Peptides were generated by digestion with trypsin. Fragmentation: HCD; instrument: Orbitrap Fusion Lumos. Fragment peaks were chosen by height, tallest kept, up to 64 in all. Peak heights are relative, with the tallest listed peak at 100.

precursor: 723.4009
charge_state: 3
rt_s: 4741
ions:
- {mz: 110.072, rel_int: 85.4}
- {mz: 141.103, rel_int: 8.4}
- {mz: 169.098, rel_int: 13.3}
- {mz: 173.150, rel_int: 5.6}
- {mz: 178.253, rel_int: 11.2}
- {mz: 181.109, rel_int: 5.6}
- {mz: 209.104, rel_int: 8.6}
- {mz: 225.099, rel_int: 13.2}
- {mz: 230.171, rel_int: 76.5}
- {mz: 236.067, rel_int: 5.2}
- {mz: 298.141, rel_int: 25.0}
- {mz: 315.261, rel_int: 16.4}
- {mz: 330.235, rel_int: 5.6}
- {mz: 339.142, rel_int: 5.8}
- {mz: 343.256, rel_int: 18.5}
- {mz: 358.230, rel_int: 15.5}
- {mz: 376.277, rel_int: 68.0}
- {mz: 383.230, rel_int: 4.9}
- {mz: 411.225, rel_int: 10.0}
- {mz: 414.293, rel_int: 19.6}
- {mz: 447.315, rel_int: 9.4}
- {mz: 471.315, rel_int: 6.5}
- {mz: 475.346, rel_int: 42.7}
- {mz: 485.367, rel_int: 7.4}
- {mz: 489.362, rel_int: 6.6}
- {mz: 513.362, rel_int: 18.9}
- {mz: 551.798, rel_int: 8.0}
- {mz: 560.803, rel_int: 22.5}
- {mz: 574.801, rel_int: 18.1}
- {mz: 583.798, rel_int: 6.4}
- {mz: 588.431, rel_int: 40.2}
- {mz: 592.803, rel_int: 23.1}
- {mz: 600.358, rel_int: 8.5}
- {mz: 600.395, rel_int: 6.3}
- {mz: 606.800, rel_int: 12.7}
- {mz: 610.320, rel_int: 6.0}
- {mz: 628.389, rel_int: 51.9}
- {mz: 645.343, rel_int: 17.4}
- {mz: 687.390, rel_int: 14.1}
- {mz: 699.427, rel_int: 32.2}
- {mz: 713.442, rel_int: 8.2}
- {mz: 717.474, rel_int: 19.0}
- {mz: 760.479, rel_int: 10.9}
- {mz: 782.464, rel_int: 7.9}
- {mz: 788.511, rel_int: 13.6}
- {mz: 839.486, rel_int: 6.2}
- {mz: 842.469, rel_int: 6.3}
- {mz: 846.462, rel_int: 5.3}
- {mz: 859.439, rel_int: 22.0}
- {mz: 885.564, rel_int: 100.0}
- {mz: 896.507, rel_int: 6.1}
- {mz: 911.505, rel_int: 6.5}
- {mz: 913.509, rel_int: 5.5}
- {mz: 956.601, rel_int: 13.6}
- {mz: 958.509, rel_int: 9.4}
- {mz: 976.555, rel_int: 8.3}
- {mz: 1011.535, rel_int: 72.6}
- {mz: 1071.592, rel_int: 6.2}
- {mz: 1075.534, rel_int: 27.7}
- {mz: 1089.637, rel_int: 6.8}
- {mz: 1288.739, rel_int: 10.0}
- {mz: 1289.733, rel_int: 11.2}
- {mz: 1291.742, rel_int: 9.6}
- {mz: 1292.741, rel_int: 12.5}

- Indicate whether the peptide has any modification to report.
  Yes, the peptide carries a TMT 6/10/11-plex tag on the N-terminus, oxidation on M6 and a TMT 6/10/11-plex tag on K17.

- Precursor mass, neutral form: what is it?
  Using (m/z − 1.00728) × 3, the mass is 2167.181 Da.

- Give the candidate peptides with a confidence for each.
  [+229.1629]-IAVDAM[+15.9949]GGDHAPAEIVK[+229.1629]
Confidence: high

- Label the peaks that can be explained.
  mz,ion
376.28,y1
475.35,y2
588.43,y3
717.47,y4
788.51,y5
885.56,y6
956.60,y7
343.26,b1
414.29,b2
513.36,b3
628.39,b4
699.43,b5
846.46,b6
1075.53,b9
606.80,b10(2+)
782.46,b6-CH4SO
839.49,b7-CH4SO
896.51,b8-CH4SO
1011.54,b9-CH4SO
315.26,a1
485.37,a3
600.40,a4
141.10,internal AP-CO
169.10,internal AP
181.11,internal HA-CO
209.10,internal HA
298.14,internal PAE
411.23,internal PAEI
110.07,immonium H
230.17,tag ion

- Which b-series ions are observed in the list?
  b1, b2, b3, b4, b5, b6, b9 and b10.

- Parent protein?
  Phosphate acyltransferase (plsX, B8FRS7), residues 3 to 19.

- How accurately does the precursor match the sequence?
  Calc. m/z 723.3977, error +4.4 ppm.

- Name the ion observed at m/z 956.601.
  The peak at m/z 956.601 is the ion y7, which here means the last 7 residues (APAEIVK), charge 1+.